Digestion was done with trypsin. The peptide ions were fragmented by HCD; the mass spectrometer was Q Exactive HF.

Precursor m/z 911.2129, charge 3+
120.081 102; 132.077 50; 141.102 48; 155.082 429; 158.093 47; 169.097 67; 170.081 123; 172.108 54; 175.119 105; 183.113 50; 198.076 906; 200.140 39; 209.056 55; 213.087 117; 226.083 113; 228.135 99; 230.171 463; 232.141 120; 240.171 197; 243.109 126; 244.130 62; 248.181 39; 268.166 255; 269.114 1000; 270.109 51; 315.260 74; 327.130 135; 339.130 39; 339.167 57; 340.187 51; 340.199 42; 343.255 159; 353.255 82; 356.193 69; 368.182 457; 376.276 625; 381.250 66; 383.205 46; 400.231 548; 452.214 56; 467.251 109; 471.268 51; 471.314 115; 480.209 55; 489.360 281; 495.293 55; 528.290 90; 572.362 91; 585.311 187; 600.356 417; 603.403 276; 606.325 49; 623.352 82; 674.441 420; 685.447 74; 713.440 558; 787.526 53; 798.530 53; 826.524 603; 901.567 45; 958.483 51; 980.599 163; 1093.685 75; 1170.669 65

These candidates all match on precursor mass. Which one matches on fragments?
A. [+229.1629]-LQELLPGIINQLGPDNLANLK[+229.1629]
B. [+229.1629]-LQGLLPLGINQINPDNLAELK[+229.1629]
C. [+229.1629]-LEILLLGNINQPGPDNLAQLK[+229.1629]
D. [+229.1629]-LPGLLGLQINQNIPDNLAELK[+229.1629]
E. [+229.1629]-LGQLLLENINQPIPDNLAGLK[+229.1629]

Answer: A
How many b and y ions does each candidate match? 14 for A, 4 for B, 3 for C, 3 for D and 3 for E.

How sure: almost certain, 99%
Fragment ions: 376.28: y1; 489.36: y2; 603.40: y3; 674.44: y4; 787.53: y5; 901.57: y6; 1170.67: y9; 343.26: b1; 471.31: b2; 600.36: b3; 713.44: b4; 826.52: b5; 980.60: b7; 1093.69: b8; 315.26: a1; 572.36: a3; 685.45: a4; 798.53: a5; 268.17: internal-LPG; 270.11: internal-GPD; 327.13: internal-PDN; 356.19: internal-INQ; 381.25: internal-LLPG; 495.29: internal-PGIIN; 623.35: internal-PGIINQ; 230.17: whole tag